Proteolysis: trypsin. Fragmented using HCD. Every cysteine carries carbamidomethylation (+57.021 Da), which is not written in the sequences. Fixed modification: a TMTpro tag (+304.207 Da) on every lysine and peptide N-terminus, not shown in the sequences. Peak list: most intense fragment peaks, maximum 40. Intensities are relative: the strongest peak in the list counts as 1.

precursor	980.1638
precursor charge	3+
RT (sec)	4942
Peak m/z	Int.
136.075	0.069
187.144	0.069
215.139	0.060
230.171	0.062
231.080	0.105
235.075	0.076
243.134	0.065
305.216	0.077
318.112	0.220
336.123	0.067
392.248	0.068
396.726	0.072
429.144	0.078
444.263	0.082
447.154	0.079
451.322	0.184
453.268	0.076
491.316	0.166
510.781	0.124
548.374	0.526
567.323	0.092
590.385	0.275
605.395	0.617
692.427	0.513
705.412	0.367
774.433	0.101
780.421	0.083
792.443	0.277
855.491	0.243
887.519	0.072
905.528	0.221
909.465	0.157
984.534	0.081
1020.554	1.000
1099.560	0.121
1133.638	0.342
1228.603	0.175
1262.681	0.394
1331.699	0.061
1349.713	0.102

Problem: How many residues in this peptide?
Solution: A total of 21 residues.

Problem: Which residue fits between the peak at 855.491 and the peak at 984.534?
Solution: The observed gap, 129.043, agrees with the residue mass of glutamate (E), 129.043.

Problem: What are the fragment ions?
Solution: 1020.554 [b7], 605.395 [y3], 548.374 [y2], 692.427 [y4], 1262.681 [b9], 705.412 [b4], 1133.638 [b8], 792.443 [b5], 590.385 [b3], 855.491 [y5], 905.528 [b6], 318.112 [internal SM[Oxidation]T-H2O], 451.322 [y1], 1228.603 [y8], 491.316 [b2], 1099.560 [y7], 1349.713 [b10], 774.433 [b5-H2O], 984.534 [y6], 305.216 [cleaved tag], 235.075 [internal SM[Oxidation]], 887.519 [b6-H2O], 187.144 [internal TI-CO], 136.075 [Imm-Y], 392.248 [b1], 336.123 [internal SM[Oxidation]T], 243.134 [internal IE], 1331.699 [b10-H2O], 215.139 [internal TI]

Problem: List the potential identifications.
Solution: SVVDSLDIESM[Oxidation]TIEDEYSGPK (high)

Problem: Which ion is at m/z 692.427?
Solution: You are looking at y4 at m/z 692.427, which corresponds to the last 4 residues (SGPK), charge 1+.

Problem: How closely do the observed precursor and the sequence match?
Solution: theoretical_mz=980.1627; error=+1.1 ppm.

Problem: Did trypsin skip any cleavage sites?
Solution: No missed cleavages.